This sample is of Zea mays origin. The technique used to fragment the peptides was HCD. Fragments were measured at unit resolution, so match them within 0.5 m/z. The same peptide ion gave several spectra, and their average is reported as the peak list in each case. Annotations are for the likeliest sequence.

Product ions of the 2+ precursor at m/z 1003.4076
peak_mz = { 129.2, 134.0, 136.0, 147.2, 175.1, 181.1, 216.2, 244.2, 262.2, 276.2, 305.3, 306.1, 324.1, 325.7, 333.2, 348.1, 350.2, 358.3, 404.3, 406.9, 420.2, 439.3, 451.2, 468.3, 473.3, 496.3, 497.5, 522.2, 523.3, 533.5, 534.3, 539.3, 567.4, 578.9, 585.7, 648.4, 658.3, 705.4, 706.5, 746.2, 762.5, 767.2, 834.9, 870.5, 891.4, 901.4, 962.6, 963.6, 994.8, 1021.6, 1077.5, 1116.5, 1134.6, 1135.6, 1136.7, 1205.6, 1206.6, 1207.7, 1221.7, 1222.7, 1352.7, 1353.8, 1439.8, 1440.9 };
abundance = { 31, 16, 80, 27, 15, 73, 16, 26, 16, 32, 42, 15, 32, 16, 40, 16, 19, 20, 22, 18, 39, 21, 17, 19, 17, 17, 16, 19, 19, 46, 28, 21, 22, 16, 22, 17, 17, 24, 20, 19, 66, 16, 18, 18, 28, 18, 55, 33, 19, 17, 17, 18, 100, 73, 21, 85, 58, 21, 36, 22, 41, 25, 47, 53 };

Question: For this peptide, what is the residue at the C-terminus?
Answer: Lysine (K).

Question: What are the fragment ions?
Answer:
- 129.2: y1-H2O
- 147.2: y1
- 305.3: y3
- 324.1: b2
- 420.2: y4
- 439.3: b3
- 468.3: a4
- 496.3: b4
- 533.5: y5
- 539.3: y11^2 or a5
- 567.4: b5
- 648.4: y6
- 705.4: y7
- 762.5: y8
- 891.4: y9
- 901.4: a9
- 962.6: y10
- 963.6: y10 M+1
- 994.8: precursor-H2O^2
- 1077.5: y11
- 1116.5: y12-H2O
- 1134.6: y12
- 1135.6: y12 M+1
- 1205.6: y13
- 1206.6: y13 M+1
- 1352.7: y14
- 1353.8: y14 M+1
- 1439.8: y15
- 1440.9: y15 M+1

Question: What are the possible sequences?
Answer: YC(cam)DGASFAGDAEGGDLDGTK [secure]

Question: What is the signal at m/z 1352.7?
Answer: The ion at m/z 1352.7 is y14, corresponding to the last 14 residues (FAGDAEGGDLDGTK), charge 1+.

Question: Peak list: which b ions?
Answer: b2, b3, b4 and b5.

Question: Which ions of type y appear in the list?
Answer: y1, y3, y4, y5, y6, y7, y8, y9, y10, y11, y12, y13, y14 and y15.